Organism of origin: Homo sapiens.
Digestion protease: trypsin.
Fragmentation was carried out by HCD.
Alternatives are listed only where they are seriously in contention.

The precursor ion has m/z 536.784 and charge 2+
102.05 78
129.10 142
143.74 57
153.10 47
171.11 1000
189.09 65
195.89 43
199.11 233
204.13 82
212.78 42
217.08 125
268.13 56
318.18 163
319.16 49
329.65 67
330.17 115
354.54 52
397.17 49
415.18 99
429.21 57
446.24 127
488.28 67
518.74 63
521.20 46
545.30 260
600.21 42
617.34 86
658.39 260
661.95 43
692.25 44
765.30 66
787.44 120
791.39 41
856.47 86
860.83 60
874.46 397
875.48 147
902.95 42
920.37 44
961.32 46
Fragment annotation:
ion	m/z
y2	204.13
y3	318.18
y4	446.24
y5	545.30
y6	658.39
y7	787.44
y8	874.46
b2	199.11
b4	415.18
y1-H2O	129.10
y4-NH3	429.21
b3-H2O	268.13
b4-H2O	397.17
a2	171.11
int. SE-CO	189.09
int. SE	217.08
int. SEI	330.17
imm E	102.05
Shortlist:
- [Acetyl]-GVSEIVQNGK [almost certain, 99%]
Protein: Fatty acid-binding protein, liver (FABP1, P07148); Protein's organism: Homo sapiens